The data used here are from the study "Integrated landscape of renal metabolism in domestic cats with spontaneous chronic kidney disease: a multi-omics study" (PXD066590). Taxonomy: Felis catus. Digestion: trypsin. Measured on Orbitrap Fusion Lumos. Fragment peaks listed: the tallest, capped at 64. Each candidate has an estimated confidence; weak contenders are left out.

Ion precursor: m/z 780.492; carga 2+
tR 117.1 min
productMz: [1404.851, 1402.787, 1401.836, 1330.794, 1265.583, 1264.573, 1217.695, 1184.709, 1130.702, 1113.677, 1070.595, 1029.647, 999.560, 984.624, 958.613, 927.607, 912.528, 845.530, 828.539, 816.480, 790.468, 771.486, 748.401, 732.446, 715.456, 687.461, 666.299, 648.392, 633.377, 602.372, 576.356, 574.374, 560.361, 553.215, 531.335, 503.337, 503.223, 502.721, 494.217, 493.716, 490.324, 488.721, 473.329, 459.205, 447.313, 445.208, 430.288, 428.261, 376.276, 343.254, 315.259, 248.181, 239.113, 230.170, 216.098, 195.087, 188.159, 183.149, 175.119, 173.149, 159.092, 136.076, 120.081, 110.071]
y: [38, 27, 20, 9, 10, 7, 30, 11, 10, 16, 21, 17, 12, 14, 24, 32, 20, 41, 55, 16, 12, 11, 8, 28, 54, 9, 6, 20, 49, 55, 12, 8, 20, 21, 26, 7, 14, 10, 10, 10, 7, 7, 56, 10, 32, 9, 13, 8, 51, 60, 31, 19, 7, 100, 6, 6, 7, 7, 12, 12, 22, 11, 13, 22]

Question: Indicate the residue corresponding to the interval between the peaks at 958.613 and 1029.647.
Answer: The distance between the peaks is 71.034, which fits the residue mass of alanine (A), 71.037.

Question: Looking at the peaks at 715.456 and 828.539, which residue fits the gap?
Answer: The residue matching the gap of 113.083 is leucine or isoleucine (L/I), residue mass 113.084.

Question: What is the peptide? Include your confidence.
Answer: {"(+229.16)-LSTAILVGEAK(+229.16)": "99%"}

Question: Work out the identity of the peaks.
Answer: {"230.170": "cleaved tag", "315.259": "a1", "343.254": "b1", "376.276": "y1", "430.288": "b2", "447.313": "y2", "503.337": "a3", "531.335": "b3", "574.374": "a4", "576.356": "y3", "602.372": "b4", "633.377": "y4", "687.461": "a5", "715.456": "b5", "732.446": "y5", "771.486": "prec-H2O 2+", "828.539": "b6", "845.530": "y6", "927.607": "b7", "958.613": "y7", "984.624": "b8", "1029.647": "y8", "1113.677": "b9", "1130.702": "y9", "1184.709": "b10"}

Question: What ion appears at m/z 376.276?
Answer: m/z: 376.276 | Ion: y1 | Description: the last residue (K), charge 1+